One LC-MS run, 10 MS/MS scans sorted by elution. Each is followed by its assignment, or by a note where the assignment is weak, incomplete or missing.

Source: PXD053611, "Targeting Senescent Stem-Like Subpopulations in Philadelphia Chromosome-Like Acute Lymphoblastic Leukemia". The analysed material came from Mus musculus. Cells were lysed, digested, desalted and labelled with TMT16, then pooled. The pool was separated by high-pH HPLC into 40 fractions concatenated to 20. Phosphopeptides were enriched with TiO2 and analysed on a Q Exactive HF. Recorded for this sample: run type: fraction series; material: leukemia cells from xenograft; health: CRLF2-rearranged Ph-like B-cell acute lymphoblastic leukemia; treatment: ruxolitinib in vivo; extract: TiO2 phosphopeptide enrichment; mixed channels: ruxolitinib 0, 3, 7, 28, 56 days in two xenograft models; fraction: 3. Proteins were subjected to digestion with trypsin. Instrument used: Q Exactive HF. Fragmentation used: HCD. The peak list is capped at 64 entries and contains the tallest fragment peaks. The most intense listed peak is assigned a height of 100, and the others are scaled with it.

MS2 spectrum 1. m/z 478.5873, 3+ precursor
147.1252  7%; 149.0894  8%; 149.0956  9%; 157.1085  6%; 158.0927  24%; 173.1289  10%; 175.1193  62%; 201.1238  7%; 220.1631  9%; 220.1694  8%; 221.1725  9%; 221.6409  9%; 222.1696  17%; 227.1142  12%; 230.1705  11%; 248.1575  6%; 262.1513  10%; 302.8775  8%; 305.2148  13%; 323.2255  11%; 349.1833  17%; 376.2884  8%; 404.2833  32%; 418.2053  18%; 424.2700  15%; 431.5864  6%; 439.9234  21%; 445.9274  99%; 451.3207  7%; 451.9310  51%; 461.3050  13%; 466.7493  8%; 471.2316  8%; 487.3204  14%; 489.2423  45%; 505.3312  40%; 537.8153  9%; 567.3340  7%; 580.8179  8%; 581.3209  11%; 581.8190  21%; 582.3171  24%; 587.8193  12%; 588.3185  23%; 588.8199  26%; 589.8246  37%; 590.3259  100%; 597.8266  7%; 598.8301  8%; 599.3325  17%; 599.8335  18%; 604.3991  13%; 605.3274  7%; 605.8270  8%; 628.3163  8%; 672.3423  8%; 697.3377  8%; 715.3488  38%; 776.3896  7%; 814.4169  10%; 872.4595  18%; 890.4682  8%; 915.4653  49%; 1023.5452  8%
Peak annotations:
175.1193  y1
262.1513  y2
349.1833  y3
404.2833  b1
505.3312  b2
604.3991  b3
424.2700  b5²⁺
157.1085  y1-H2O
158.0927  y1-NH3
418.2053  y4-H3PO4
489.2423  y5-H3PO4
466.7493  y9-H3PO4²⁺
487.3204  b2-H2O
537.8153  b8-H3PO4²⁺
376.2884  a1
445.9274  prec-H3PO4³⁺
305.2148  whole tag
Sequences that fit:
  [+304.2071]-VTVSRAS[+79.9663]SSR - probable
  [+304.2071]-VTVSRASS[+79.9663]SR - outside chance
Chemical formula: C49[13C]7H102N17[15N]2O22P; Explained intensity: 37%; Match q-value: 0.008

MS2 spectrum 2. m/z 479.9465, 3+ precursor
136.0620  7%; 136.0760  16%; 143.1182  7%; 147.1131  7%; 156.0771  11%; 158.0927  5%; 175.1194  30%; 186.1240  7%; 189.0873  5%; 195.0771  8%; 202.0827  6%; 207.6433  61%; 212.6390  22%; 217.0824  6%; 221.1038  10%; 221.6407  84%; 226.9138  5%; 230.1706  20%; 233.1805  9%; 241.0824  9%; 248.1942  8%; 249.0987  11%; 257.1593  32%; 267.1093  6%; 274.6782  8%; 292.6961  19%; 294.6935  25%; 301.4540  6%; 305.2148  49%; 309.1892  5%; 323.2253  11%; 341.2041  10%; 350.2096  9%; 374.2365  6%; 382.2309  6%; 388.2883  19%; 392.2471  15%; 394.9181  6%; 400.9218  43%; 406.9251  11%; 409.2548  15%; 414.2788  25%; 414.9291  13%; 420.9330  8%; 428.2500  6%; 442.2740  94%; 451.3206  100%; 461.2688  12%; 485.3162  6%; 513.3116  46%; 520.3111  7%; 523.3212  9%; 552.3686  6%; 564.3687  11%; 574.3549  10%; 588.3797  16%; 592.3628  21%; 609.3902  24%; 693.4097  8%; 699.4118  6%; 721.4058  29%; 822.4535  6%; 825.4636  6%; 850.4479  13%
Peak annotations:
451.3206  y1
588.3797  y2
294.6935  y2²⁺
392.2471  b1
592.3628  b3
721.4058  b4
850.4479  b5
699.4118  y3-H2O
350.2096  y3-H2O²⁺
461.2688  b2-H2O
574.3549  b3-H2O
564.3687  a3
693.4097  a4
822.4535  a5
305.2148  whole tag
Sequences that fit:
  [+304.2071]-SSLEEHK[+304.2071] - secure
Chemical formula: C50[13C]14H106N12[15N]4O20; Explained intensity: 29%; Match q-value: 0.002

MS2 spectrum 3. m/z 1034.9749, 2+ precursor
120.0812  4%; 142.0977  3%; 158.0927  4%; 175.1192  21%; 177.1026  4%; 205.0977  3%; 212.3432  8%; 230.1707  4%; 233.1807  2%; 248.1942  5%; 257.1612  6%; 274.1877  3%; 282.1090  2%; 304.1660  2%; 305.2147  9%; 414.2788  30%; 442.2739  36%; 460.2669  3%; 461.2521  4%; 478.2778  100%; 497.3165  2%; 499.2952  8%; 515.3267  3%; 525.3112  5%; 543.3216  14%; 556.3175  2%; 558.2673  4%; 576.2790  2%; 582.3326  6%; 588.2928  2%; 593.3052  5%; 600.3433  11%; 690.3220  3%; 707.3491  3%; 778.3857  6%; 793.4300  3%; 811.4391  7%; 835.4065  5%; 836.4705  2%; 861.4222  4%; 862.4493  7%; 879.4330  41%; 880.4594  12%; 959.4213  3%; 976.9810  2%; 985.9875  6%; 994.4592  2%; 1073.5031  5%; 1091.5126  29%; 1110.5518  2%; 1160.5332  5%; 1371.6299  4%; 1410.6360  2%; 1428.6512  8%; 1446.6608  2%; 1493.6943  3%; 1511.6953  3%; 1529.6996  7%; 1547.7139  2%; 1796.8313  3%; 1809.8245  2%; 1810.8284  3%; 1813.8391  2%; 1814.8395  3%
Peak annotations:
175.1192  y1
274.1877  y2
478.2778  y4
593.3052  y5
707.3491  y6
778.3857  y7
879.4330  y8
994.4592  y9
1091.5126  y10
442.2739  b1
543.3216  b2
600.3433  b3
811.4391  b5
158.0927  y1-NH3
257.1612  y2-NH3
460.2669  y4-H2O
461.2521  y4-NH3
576.2790  y5-NH3
690.3220  y6-NH3
861.4222  y8-H2O
1073.5031  y10-H2O
1160.5332  y11-H3PO4
1371.6299  y13-H3PO4
1428.6512  y14-H3PO4
1529.6996  y15-H3PO4
525.3112  b2-H2O
582.3326  b3-H2O
793.4300  b5-H2O
880.4594  b6-H3PO4
1493.6943  b12-H3PO4
414.2788  a1
515.3267  a2
985.9875  prec-H3PO4²⁺
177.1026  internal GF-CO
205.0977  internal GF
304.1660  internal GFV
120.0812  immonium F
305.2147  whole tag
Sequences that fit:
  [+304.2071]-HTGPNS[+79.9663]PDTANDGFVR - secure
Chemical formula: C78[13C]7H131N24[15N]2O32P; Explained intensity: 83%

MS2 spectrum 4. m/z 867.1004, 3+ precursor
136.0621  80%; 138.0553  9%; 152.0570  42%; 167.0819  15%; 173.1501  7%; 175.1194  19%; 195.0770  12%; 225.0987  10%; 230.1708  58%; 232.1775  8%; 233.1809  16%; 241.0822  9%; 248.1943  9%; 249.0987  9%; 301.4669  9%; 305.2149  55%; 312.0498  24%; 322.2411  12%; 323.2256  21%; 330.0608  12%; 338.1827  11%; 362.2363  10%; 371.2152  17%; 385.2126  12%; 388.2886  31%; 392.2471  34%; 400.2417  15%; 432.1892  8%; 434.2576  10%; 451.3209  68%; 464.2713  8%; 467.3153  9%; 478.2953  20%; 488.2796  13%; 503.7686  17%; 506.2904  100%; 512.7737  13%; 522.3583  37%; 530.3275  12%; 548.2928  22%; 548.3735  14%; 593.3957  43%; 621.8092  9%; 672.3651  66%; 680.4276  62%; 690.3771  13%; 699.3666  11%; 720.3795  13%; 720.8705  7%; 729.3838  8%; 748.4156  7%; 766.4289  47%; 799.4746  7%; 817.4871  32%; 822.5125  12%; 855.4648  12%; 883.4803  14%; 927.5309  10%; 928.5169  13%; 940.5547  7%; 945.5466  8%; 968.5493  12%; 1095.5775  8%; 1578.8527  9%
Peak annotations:
451.3209  y1
522.3583  y2
593.3957  y3
680.4276  y4
817.4871  y5
945.5466  y6
392.2471  b1
506.2904  b2
799.4746  y5-H2O
400.2417  y5-H2O²⁺
927.5309  y6-H2O
928.5169  y6-NH3
464.2713  y6-H2O²⁺
488.2796  b2-H2O
672.3651  b4-H3PO4
1095.5775  b9-H3PO4
478.2953  a2
225.0987  internal HS
305.2149  whole tag
Sequences that fit:
  [+304.2071]-SNPS[+79.9663]PPSAAM[+15.9949]GSAVQHSAAK[+304.2071] - uncertain
  [+304.2071]-SNPSPPS[+79.9663]AAM[+15.9949]GSAVQHSAAK[+304.2071] - uncertain

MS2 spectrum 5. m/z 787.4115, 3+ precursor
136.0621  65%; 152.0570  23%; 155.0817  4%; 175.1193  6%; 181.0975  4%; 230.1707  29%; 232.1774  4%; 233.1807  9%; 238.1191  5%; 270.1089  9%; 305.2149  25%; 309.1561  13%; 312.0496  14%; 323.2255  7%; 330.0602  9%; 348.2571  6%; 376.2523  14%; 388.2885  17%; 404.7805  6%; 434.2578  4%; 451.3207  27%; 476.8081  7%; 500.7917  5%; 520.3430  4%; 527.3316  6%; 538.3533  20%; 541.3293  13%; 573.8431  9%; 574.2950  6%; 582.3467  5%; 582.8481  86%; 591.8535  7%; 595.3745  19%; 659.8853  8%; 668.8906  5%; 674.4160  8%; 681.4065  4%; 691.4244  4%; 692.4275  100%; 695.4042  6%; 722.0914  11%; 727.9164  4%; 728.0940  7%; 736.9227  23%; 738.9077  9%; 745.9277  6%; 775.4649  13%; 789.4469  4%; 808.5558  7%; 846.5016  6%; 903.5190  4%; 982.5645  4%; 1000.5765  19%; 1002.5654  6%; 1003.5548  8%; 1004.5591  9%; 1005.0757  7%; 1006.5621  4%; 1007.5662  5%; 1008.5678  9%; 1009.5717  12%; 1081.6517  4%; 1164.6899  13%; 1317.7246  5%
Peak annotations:
451.3207  y1
538.3533  y2
595.3745  y3
692.4275  y4
376.2523  b1
808.5558  b2
404.7805  b2²⁺
476.8081  b4²⁺
1081.6517  b5
541.3293  b5²⁺
520.3430  y2-H2O
674.4160  y4-H2O
775.4649  y5-H3PO4
846.5016  y6-H3PO4
903.5190  y7-H3PO4
1000.5765  y8-H3PO4
500.7917  y8-H3PO4²⁺
1164.6899  b6-H3PO4
582.8481  b6-H3PO4²⁺
659.8853  b8-H3PO4²⁺
695.4042  b9-H3PO4²⁺
348.2571  a1
155.0817  internal PG
305.2149  whole tag
Sequences that fit:
  [+304.2071]-AK[+304.2071]GSET[+79.9663]PGAT[+79.9663]PGSK[+304.2071] - secure
Chemical formula: C77[13C]21H167N19[15N]6O36P2; Explained intensity: 51%; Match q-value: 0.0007

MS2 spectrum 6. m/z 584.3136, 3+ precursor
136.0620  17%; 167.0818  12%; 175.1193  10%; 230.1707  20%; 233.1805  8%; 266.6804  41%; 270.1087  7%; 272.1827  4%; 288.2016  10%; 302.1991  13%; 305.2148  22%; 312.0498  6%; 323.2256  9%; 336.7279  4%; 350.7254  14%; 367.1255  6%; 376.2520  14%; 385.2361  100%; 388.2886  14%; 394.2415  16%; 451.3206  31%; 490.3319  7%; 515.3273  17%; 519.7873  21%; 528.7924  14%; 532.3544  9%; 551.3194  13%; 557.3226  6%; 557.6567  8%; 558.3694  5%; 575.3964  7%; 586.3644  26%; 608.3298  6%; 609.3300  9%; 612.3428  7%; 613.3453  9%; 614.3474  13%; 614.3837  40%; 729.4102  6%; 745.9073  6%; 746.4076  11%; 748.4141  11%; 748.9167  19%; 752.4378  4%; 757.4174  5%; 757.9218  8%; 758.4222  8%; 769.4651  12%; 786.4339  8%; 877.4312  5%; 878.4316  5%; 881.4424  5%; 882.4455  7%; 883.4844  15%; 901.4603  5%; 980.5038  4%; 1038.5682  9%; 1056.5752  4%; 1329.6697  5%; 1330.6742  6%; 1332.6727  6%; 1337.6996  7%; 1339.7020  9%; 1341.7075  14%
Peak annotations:
451.3206  y1
614.3837  y2
729.4102  y3
786.4339  y4
883.4844  y5
376.2520  b1
532.3544  b2
266.6804  b2²⁺
302.1991  b3²⁺
350.7254  b4²⁺
515.3273  b2-NH3
586.3644  b3-NH3
769.4651  b5-H3PO4
385.2361  b5-H3PO4²⁺
1038.5682  b8-H3PO4
519.7873  b8-H3PO4²⁺
575.3964  a3
551.3194  prec-H3PO4³⁺
270.1087  internal PGD
305.2148  whole tag
Sequences that fit:
  [+304.2071]-ARAPS[+79.9663]PGDYK[+304.2071] via the M+1 peak - probable
Chemical formula: C62[13C]14H123N16[15N]4O24P; Explained intensity: 53%

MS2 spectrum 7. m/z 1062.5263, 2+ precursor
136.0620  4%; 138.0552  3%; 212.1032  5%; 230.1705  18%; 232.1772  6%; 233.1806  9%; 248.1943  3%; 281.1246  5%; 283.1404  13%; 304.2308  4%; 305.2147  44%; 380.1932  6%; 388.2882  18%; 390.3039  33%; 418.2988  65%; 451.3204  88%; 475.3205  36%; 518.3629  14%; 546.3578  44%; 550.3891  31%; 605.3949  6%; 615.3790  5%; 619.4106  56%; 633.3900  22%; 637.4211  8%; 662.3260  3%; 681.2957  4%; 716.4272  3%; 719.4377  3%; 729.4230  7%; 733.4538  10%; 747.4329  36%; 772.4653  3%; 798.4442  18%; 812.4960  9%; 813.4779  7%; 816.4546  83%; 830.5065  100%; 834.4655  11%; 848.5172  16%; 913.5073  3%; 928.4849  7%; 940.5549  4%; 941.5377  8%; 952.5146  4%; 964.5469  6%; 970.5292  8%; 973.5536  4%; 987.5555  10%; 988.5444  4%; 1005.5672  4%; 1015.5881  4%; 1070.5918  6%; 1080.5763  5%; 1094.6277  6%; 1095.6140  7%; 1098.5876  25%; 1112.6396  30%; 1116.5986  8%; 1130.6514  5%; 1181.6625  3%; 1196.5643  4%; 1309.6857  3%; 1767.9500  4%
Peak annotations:
451.3204  y1
550.3891  y2
928.4849  y5
418.2988  b1
475.3205  b2
546.3578  b3
633.3900  b4
747.4329  b5
1196.5643  b9
619.4106  y3-H3PO4
733.4538  y4-H3PO4
830.5065  y5-H3PO4
1015.5881  y7-H3PO4
1112.6396  y8-H3PO4
615.3790  b4-H2O
729.4230  b5-H2O
816.4546  b6-H3PO4
913.5073  b7-H3PO4
970.5292  b8-H3PO4
1098.5876  b9-H3PO4
1309.6857  b11-H3PO4
390.3039  a1
518.3629  a3
605.3949  a4
719.4377  a5
212.1032  internal PN
283.1404  internal PGQ
380.1932  internal PGQP
305.2147  whole tag
Sequences that fit:
  [+304.2071]-LGASNS[+79.9663]PGQPNS[+79.9663]VK[+304.2071] - secure
Chemical formula: C72[13C]14H146N20[15N]4O33P2; Explained intensity: 77%; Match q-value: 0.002

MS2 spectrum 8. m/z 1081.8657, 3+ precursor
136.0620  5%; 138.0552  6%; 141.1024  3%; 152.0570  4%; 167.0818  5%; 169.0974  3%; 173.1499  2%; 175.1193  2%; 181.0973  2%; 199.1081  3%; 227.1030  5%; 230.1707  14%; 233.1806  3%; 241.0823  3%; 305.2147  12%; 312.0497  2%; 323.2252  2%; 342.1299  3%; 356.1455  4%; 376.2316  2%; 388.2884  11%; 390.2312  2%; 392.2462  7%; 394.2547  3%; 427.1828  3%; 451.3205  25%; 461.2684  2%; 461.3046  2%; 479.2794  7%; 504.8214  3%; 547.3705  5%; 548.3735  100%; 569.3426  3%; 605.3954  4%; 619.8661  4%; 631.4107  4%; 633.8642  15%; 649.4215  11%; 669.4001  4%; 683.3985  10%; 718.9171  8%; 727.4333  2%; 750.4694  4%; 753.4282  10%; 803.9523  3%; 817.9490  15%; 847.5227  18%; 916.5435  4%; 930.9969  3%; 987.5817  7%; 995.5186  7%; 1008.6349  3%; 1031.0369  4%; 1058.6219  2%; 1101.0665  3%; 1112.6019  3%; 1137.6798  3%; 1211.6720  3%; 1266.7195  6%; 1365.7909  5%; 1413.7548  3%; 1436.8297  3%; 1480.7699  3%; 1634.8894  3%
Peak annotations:
451.3205  y1
548.3735  y2
649.4215  y3
750.4694  y4
847.5227  y5
392.2462  b1
479.2794  b2
1008.6349  b4
504.8214  b4²⁺
1137.6798  b5
569.3426  b5²⁺
1266.7195  b6
633.8642  b6²⁺
1365.7909  b7
683.3985  b7²⁺
1436.8297  b8
718.9171  b8²⁺
631.4107  y3-H2O
916.5435  y6-H3PO4
987.5817  y7-H3PO4
1058.6219  y8-H3PO4
1413.7548  y11-H3PO4
461.2684  b2-H2O
753.4282  b9-H3PO4²⁺
1634.8894  b10-H3PO4
817.9490  b10-H3PO4²⁺
930.9969  b12-H3PO4²⁺
995.5186  b13-H3PO4²⁺
1031.0369  b14-H3PO4²⁺
181.0973  internal PT-H2O
199.1081  internal PT
227.1030  internal EP
356.1455  internal EPE
427.1828  internal PEEA
305.2147  whole tag
Sequences that fit:
  [+304.2071]-SSPK[+304.2071]EEVAS[+79.9663]EPEEAAS[+79.9663]PTTPK[+304.2071] - secure
Chemical formula: C115[13C]21H224N26[15N]6O53P2; Explained intensity: 74%; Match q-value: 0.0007

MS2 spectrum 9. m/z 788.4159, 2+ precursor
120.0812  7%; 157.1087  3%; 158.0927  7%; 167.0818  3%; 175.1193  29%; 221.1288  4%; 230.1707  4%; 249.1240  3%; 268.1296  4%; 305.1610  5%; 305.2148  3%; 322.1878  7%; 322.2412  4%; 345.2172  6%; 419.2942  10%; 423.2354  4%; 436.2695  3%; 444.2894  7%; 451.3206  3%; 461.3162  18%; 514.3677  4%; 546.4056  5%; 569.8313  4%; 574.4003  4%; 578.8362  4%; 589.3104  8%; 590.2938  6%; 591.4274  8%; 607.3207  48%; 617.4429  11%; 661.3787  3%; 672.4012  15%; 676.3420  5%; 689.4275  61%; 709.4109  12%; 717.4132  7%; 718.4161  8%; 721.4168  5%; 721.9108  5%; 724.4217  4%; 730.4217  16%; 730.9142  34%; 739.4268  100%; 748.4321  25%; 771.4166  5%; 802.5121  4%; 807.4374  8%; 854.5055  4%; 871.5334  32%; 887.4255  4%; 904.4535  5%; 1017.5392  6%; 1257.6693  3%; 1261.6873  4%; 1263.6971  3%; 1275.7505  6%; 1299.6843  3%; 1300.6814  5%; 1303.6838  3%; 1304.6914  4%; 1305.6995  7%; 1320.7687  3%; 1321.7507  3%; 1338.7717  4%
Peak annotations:
175.1193  y1
322.1878  y2
423.2354  y3
607.3207  y5
461.3162  b1
574.4003  b2
689.4275  b3
802.5121  b4
157.1087  y1-H2O
158.0927  y1-NH3
305.1610  y2-NH3
589.3104  y5-H2O
590.2938  y5-NH3
676.3420  y6-H3PO4
904.4535  y8-H3PO4
1017.5392  y9-H3PO4
672.4012  b3-NH3
871.5334  b5-H3PO4
436.2695  b5-H3PO4²⁺
578.8362  b8-H3PO4²⁺
546.4056  a2
739.4268  prec-H3PO4²⁺
221.1288  internal TF-CO
249.1240  internal TF
120.0812  immonium F
305.2148  whole tag
Sequences that fit:
  [+304.2071]-RIDIS[+79.9663]PSTFR - secure
Chemical formula: C60[13C]7H112N17[15N]2O22P; Explained intensity: 61%

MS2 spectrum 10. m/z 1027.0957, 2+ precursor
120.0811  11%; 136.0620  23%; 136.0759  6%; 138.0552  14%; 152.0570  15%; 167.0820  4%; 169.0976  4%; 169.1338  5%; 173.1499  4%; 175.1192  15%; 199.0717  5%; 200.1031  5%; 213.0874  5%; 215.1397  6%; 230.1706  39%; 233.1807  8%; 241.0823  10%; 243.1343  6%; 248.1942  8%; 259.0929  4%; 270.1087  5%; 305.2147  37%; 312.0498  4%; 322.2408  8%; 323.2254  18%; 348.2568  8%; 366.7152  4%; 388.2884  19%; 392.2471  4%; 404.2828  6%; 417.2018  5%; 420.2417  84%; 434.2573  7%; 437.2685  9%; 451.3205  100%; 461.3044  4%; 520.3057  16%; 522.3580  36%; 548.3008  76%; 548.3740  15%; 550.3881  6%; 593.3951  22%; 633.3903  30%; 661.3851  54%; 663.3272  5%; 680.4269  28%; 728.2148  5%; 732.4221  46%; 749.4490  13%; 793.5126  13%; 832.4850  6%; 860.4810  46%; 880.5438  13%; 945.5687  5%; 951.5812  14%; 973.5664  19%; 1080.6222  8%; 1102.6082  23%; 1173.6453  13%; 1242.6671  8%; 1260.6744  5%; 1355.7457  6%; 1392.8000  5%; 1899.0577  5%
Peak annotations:
451.3205  y1
522.3580  y2
593.3951  y3
680.4269  y4
793.5126  y5
880.5438  y6
951.5812  y7
1080.6222  y8
1392.8000  y11
420.2417  b1
548.3008  b2
661.3851  b3
732.4221  b4
860.4810  b5
973.5664  b6
1102.6082  b7
1173.6453  b8
1260.6744  b9
1242.6671  b9-H2O
1355.7457  b10-H2O
392.2471  a1
520.3057  a2
633.3903  a3
832.4850  a5
945.5687  a6
200.1031  internal AQ
215.1397  internal LE-CO
243.1343  internal LE
305.2147  whole tag
Sequences that fit:
  [+304.2071]-DQIAQLEASLSAAK[+304.2071] - secure
Chemical formula: C77[13C]14H155N19[15N]4O29; Explained intensity: 69%; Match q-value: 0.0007